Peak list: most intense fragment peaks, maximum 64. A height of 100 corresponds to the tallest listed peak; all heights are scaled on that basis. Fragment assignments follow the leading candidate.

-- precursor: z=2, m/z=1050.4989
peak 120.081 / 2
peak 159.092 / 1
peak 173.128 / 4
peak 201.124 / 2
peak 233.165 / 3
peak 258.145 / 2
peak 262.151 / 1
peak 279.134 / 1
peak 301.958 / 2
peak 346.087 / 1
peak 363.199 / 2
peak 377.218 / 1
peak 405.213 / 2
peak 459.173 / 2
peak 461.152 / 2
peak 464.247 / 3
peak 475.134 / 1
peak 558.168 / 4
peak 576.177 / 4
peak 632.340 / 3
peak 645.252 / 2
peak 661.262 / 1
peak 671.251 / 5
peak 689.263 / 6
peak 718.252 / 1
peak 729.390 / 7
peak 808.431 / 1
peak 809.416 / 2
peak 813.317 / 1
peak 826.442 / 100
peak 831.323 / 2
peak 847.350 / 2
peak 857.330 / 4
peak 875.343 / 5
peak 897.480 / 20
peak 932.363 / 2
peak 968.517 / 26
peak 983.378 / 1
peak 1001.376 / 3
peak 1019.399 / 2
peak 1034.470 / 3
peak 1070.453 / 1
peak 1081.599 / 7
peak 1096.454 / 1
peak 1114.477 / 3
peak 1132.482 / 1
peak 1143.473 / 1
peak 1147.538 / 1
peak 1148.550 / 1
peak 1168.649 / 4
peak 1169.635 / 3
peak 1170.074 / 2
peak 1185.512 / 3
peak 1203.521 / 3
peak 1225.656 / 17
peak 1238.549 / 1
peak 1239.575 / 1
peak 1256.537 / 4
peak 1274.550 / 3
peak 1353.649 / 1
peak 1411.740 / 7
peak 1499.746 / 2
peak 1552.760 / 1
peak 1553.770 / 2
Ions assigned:
ion	m/z
y(2) +SR	262.15
y(3) +T	363.20
y(4) +T	464.25
y(6) +PA	632.34
y(7) +P	729.39
y(8) +P	826.44
y(9) +A	897.48
y(10) +A	968.52
y(11) +I	1081.60
y(13) +GS	1225.66
y(14) +W	1411.74
b(4)	461.15
b(5) +D	576.18
b(6) +L	689.26
b(7) +W	875.34
b(8) +G	932.36
b(9) +S	1019.40
b(10) +I	1132.48
b(11) +A	1203.52
b(12) +A	1274.55
y(8)-H2O	808.43
y(8)-NH3	809.42
b(5)-H2O	558.17
b(6)-H2O	671.25
b(7)-H2O	857.33
b(9)-H2O	1001.38
b(10)-H2O	1114.48
b(11)-H2O	1185.51
b(12)-H2O	1256.54
a(7)	847.35
int. SI-CO	173.13
int. SI	201.12
int. GSI	258.15
int. DDD	346.09
int. DDDL	459.17
int. EDDD	475.13
imm. W	159.09
Best hit: TEDDDLWGSIAAPPPATTSR 99%
Formula: C90H138N24O34 | Precursor error: +1.2 ppm | Explained intensity: 85% | Backbone bonds with an ion: 14 of 19 | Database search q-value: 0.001 | Precursor neutral mass: 2098.983 Da | Order not shown by the fragments: T1-D4, P15-A16, S19-R20

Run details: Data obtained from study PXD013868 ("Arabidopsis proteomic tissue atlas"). Organism(s): Arabidopsis thaliana. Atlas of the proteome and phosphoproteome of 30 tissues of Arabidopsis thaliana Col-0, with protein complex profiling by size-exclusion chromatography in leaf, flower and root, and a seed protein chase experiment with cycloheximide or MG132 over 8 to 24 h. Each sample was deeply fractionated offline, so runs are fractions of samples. Conditions of this sample: strain: Columbia-0; genotype: wild type. Protein digestion was performed with trypsin. The peptide ions were fragmented by HCD; the mass spectrometer was Q Exactive HF.